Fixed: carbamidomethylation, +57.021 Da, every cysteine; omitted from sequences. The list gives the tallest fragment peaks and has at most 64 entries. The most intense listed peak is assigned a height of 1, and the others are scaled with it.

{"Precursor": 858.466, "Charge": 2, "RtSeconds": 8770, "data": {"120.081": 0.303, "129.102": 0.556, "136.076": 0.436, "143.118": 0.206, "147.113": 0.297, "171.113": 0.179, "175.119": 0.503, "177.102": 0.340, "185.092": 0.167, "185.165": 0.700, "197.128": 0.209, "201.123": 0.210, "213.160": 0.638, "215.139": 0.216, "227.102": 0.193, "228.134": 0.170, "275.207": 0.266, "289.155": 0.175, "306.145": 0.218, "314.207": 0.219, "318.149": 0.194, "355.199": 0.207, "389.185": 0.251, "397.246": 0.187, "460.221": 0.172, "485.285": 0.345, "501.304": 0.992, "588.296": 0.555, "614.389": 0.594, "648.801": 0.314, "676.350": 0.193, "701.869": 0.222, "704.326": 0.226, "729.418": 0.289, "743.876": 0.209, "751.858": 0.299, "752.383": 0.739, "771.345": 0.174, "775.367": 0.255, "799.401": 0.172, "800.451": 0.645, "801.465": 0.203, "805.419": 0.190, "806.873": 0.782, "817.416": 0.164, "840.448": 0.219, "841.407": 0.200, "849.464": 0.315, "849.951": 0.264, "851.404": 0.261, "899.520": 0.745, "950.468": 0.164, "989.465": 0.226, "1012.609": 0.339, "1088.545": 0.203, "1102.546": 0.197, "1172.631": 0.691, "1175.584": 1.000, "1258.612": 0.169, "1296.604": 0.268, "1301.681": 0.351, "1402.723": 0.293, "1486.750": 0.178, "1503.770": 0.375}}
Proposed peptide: VLTTECIVADLPEKK (confidence 99%)
Modified residues: only the fixed ones
Chemical formula: C75H130N18O25S
Calculated mass: 1714.9175 Da
Intensity explained: 57%
Peptide ends: one end was not made by the enzyme
Assigned peaks:
ion	m/z
y4	501.304
y8	899.520
y13²⁺	752.383
a2	185.165
y10	1172.631
y7	800.451
b2	213.160
y5	614.389
y1-H2O	129.102
y13	1503.770
y11	1301.681
y9	1012.609
precursor-H2O²⁺	849.464
y1	147.113
y12	1402.723
y6	729.418
y2	275.207
precursor-NH3²⁺	849.951
b6	704.326
y12²⁺	701.869
b3	314.207
int LT	215.139
int LT-H2O	197.128
y13-NH3²⁺	743.876
int PEK	355.199
int VA-CO	143.118
b10	1102.546
int PE	227.102
b4-H2O	397.246
int VA	171.113
y13-NH3	1486.750
b7-H2O	799.401
b7	817.416

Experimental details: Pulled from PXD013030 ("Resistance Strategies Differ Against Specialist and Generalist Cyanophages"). Conditions of this sample: organism: Synechococcus; treatment: cyanophage infection. Proteolysis was carried out with trypsin. Instrument: Q Exactive, HCD.